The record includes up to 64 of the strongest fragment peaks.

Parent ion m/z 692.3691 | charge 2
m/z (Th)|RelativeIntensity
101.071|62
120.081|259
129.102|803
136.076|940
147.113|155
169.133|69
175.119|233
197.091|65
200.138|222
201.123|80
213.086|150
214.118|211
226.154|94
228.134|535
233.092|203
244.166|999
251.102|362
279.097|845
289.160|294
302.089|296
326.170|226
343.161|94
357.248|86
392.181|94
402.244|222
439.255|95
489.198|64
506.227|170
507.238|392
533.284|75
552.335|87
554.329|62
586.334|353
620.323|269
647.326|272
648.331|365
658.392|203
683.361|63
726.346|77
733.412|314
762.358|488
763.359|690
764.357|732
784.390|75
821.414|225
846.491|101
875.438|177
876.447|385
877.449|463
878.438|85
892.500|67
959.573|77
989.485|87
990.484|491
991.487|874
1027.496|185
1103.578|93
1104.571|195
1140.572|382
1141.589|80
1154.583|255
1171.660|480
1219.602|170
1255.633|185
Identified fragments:
m/z 120.081: imm F
m/z 129.102: y1-H2O
m/z 147.113: y1
m/z 226.154: y2-H2O
m/z 244.166: y2
m/z 357.248: y3
m/z 658.392: y6
m/z 683.361: p-H2O++
m/z 726.346: b6
m/z 892.500: y8
m/z 990.484: y9-NH3
m/z 1027.496: b9
m/z 1140.572: b10
m/z 1154.583: y10
m/z 1219.602: b11-H2O
m/z 1255.633: y11
Call: KTFDSFPGFLPK (0.99)
Formula: C68H98N14O17
Precursor mass error: +0.2 ppm
Precursor neutral mass: 1382.724 Da
Order taken from the database: F3-D4, S5-F6, P7-F9
Further peaks fit a co-eluting peptide: YDINIDNMINR [z=2] - y1 175.119, b2 279.097, y2 289.160, b3 392.181, y3 402.244, b4 506.227, y4 533.284, y5 647.326, y6 762.358, y7 875.438, y8 989.485

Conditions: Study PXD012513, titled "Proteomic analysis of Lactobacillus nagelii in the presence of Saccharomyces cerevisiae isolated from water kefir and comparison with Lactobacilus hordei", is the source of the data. Label-free proteomics of water kefir lactic acid bacteria (Lactobacillus nagelii and Lactobacillus hordei) grown alone or in co-culture with Saccharomyces cerevisiae, to predict metabolic exchange between bacteria and yeast. Cultures were grown in water kefir medium for 10 h in triplicate; this dataset holds a single-culture L. hordei run. Recorded for this sample: organism: Liquorilactobacillus hordei; strain: TMW 1.1822; material: whole culture cells; treatment: none (single culture); time: 10 hour; medium: water kefir medium. The sample was digested using trypsin. Measured on Q Exactive HF (HCD).